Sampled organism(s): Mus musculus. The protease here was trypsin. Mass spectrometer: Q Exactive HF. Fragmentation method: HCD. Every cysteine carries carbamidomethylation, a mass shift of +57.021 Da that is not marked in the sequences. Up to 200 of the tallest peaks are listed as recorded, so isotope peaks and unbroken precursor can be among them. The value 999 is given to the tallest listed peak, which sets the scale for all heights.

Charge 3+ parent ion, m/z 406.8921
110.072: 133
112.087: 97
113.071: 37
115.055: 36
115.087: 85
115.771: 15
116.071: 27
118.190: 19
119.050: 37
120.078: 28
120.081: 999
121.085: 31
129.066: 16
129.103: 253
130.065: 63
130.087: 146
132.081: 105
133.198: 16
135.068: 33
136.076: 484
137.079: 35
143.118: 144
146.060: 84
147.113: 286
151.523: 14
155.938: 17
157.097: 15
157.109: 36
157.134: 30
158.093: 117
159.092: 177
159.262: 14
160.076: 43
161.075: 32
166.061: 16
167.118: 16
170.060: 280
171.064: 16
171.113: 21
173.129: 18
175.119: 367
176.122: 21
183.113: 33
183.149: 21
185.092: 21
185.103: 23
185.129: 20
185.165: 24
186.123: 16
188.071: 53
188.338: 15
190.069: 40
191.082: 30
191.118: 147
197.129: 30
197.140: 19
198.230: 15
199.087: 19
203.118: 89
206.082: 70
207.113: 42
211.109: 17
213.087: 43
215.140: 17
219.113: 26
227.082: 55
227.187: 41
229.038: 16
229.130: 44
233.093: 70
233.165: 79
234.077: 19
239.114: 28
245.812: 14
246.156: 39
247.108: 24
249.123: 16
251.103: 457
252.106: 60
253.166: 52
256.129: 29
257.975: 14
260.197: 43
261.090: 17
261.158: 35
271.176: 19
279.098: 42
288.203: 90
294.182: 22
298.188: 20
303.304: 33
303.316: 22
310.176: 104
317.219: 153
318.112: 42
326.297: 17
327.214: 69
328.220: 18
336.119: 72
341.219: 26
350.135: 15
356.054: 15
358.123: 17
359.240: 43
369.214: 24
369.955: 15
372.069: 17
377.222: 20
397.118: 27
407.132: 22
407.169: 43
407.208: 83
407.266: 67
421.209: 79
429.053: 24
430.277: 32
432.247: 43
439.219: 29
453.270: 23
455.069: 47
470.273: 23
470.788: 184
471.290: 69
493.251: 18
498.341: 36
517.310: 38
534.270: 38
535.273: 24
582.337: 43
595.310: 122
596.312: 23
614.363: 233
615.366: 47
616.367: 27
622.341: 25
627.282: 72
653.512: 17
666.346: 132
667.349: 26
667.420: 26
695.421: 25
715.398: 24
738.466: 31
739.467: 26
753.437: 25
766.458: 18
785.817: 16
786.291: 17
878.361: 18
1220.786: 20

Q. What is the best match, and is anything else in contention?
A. DYGLRPSAIAR [99%]

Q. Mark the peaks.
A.
y1	175.119
y2	246.156
y3	359.240
y4	430.277
y5	517.310
y6	614.363
y9²⁺	470.788
b2	279.098
b3	336.119
y1-H2O	157.109
y1-NH3	158.093
y2-NH3	229.130
y7-NH3	753.437
y7-NH3²⁺	377.222
b2-H2O	261.090
b3-H2O	318.112
a2	251.103
internal-PSA	256.129
internal-GLR	327.214
internal-PSAI	369.214
imm. R-NH3	112.087
imm. Y	136.076
imm. Y 13C	137.079
y1 13C	176.122
a2 13C	252.106
internal-GLR 13C	328.220
y9²⁺ 13C	471.290
y6 13C	615.366
y6 13C2	616.367

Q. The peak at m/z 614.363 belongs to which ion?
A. m/z 614.363: y6, the last 6 residues (PSAIAR), charge 1+.